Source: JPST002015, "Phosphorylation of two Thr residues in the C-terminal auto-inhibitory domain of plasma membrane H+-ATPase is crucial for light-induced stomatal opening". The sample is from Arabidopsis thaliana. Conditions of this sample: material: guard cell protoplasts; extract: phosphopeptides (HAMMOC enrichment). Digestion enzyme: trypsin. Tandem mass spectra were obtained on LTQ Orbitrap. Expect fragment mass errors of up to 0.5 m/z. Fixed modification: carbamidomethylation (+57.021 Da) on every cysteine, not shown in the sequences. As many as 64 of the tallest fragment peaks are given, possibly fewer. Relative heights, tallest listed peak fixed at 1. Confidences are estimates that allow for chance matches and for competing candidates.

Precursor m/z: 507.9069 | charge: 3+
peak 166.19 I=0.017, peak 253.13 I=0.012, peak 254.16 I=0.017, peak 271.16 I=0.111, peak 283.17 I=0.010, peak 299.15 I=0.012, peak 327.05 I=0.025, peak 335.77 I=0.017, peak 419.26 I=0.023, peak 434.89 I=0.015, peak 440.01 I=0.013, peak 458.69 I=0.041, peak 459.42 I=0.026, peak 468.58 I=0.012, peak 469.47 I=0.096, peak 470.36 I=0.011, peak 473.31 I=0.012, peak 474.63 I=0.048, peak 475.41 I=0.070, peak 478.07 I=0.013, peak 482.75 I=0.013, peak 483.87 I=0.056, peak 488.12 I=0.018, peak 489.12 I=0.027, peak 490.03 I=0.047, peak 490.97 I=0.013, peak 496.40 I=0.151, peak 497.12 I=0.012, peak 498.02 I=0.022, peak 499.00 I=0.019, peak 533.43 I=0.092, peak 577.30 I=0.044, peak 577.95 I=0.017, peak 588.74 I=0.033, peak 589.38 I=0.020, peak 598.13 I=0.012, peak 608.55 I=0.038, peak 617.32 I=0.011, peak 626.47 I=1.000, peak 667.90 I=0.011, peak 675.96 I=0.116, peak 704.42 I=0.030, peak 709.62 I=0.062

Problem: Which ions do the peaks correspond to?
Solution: 271.16 = b3, 419.26 = y6++, 483.87 = y7++, 533.43 = y8++, 577.30 = y10-H3PO4++, 588.74 = y9-H2O++, 626.47 = y10++, 675.96 = y11++, 704.42 = y12++

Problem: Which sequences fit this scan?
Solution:
- NGVGEVES(+79.97)PIERR - 99%